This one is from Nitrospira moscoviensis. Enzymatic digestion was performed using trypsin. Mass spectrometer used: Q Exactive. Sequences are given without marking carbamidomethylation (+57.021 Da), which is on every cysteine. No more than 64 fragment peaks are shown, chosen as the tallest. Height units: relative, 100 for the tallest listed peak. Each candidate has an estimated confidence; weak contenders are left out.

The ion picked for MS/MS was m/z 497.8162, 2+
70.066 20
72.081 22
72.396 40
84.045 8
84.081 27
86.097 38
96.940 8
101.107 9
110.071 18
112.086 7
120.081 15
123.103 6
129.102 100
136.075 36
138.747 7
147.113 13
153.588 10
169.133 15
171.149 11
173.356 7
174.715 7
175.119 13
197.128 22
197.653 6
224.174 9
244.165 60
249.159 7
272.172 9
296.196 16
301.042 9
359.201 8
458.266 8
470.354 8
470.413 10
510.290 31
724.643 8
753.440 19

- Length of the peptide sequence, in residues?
  It has 9 residues.

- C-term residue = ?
  Lysine (K)

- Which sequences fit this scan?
  KIPVVVDPK [0.99]

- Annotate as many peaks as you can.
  {"147.113": "y(1)", "244.165": "y(2)", "458.266": "y(4)", "753.440": "y(7)", "129.102": "y(1)-H2O", "224.174": "b(2)-H2O", "101.107": "a(1)", "296.196": "internal PVV", "510.290": "internal PVVVD", "70.066": "P immonium", "72.081": "V immonium", "84.081": "K-NH3 immonium", "86.097": "L/I immonium"}

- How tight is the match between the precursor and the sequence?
  The m/z calculates to 497.8184, so the error is -4.4 ppm.